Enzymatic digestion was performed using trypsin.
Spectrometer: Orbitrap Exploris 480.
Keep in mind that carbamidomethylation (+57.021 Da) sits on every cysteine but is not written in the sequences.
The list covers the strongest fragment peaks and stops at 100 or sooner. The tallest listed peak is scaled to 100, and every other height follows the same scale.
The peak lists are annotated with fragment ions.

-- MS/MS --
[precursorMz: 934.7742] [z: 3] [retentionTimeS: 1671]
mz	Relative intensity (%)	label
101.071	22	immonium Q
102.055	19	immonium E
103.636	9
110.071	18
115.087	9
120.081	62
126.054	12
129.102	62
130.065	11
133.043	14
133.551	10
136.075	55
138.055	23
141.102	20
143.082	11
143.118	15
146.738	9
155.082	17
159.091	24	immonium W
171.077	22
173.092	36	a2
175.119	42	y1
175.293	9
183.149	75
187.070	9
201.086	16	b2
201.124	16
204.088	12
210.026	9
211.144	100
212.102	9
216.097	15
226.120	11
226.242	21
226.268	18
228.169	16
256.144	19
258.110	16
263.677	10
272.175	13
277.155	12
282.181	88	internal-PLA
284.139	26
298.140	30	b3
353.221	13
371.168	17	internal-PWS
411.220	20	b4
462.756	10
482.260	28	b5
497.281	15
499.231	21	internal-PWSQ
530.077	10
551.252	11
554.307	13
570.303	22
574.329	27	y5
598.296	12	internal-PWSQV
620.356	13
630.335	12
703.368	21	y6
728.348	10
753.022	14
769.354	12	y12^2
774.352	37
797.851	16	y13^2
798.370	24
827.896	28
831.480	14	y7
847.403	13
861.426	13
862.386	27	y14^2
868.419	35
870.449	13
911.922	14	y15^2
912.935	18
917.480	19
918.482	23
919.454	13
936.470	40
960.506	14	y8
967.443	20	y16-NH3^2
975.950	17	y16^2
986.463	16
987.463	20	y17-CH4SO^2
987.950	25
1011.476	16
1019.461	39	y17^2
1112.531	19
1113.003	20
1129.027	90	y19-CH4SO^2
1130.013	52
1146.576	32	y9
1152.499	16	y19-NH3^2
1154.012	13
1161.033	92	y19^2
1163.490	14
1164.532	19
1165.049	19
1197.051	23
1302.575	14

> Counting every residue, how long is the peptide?
It contains 24 residues.

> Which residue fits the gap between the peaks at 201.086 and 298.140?
The residue matching the gap of 97.054 is proline (P), residue mass 97.053.

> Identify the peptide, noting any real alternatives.
1. AEPLAPWSQVEGM[+15.9949]EDWEKESALQR | 0.99